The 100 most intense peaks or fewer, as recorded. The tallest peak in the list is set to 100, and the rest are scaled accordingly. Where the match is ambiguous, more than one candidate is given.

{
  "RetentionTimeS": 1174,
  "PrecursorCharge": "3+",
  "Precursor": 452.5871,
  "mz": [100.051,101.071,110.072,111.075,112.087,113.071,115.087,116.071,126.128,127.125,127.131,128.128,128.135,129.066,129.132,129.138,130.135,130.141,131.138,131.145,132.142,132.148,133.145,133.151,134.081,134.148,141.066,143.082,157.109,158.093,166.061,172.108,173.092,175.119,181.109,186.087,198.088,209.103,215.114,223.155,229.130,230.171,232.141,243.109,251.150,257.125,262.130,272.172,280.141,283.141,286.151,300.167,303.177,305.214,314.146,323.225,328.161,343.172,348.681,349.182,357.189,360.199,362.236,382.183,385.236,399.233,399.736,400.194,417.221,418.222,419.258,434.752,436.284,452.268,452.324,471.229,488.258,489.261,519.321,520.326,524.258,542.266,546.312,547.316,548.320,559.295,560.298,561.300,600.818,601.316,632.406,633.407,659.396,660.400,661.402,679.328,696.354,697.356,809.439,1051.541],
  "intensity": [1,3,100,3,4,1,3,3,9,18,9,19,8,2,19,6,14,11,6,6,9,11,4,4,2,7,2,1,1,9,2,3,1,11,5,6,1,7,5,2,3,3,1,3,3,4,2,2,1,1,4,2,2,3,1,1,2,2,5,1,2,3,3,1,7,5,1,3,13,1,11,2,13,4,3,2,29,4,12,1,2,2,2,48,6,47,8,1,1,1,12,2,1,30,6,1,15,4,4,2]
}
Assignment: [TMTpro]-GGQLHAAGGAGR [0.99]
Elemental formula: C50[13C]7H95N19[15N]2O17; Monoisotopic mass: 1354.7390 Da; Bond coverage: 11 of 11; Protein: SCRIB overlapping open reading frame protein (SCRIB, C0HLS1); Residues whose order the peaks leave open: none
Peak labels: y1 +R (175.119); y2 +G (232.141); y3 +A (303.177); y4 +G (360.199); y5 +G (417.221); y6 +A (488.258); y7 +A (559.295); y8 +H (696.354); y8^2+ (348.681); y9 +L (809.439); b1 +[TMTpro]-G (362.236); b2 +G (419.258); b3 +Q (547.316); b4 +L (660.400); b5^2+ +H (399.233); b6^2+ +A (434.752); y1-H2O (157.109); y1-NH3 (158.093); y2-NH3 (215.114); y3-NH3 (286.151); y4-NH3 (343.172); y5-NH3 (400.194); y6-NH3 (471.229); y7-NH3 (542.266); y8-NH3 (679.328); a3 (519.321); a4 (632.406); internal AA-CO (115.087); internal AG (129.066); internal AA (143.082); internal HA-CO (181.109); internal GQ (186.087); internal HA (209.103); internal LH-CO (223.155); internal GGAG (243.109); internal LH (251.150); internal AAGG (257.125); internal HAA (280.141); Imm-Q (101.071); Imm-H (110.072); Imm-R-NH3 (112.087); tag ion (305.214); tag reporter (126.128); tag reporter (127.125); tag reporter (127.131); tag reporter (128.128); tag reporter (128.135); tag reporter (129.132); tag reporter (129.138); tag reporter (130.135); tag reporter (130.141); tag reporter (131.138); tag reporter (131.145); tag reporter (132.142); tag reporter (132.148); tag reporter (133.145); tag reporter (133.151); tag reporter (134.148); Imm-H isotope (111.075); y8^2+ isotope (349.182); b5^2+ isotope (399.736); y5 isotope (418.222); y6 isotope (489.261); a3 isotope (520.326); b3 isotope (548.320); y7 isotope (560.298); y7 2nd isotope (561.300); a4 isotope (633.407); b4 isotope (661.402); y8 isotope (697.356)

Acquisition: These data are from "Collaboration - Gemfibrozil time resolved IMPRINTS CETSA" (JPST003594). Sample origin: Homo sapiens. Sample details: strain: PC3; fraction: 7. Enzyme used for proteolysis: trypsin. Peptides were fragmented with HCD and the spectra were recorded on Q Exactive.